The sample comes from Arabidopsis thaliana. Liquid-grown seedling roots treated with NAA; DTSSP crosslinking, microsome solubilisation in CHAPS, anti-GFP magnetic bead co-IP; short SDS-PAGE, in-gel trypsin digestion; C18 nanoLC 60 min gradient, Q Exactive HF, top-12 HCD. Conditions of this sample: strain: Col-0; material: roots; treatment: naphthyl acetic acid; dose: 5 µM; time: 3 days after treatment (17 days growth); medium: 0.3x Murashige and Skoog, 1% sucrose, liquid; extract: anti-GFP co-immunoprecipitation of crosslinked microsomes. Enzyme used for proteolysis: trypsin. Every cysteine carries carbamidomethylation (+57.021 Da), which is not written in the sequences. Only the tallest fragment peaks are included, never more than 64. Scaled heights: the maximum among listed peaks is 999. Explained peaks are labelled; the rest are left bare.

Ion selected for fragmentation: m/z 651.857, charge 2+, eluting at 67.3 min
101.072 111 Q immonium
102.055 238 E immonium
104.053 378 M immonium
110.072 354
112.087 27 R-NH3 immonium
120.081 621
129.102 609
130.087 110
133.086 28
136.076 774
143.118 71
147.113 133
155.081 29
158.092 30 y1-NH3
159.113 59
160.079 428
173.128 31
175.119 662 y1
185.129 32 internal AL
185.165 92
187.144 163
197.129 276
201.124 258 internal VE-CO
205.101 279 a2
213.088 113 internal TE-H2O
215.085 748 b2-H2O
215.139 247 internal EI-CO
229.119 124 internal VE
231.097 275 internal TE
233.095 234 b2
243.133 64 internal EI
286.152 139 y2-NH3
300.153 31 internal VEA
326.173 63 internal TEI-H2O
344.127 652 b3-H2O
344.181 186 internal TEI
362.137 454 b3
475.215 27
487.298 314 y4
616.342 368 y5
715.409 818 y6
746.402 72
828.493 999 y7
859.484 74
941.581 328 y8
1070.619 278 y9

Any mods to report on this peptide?
No modifications to list.

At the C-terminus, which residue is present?
Arginine (R)

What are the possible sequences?
MTEIIVEALQR
Est. probability: 99%

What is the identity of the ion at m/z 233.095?
For m/z 233.095, the assignment is b2: the first 2 residues (MT), charge 1+.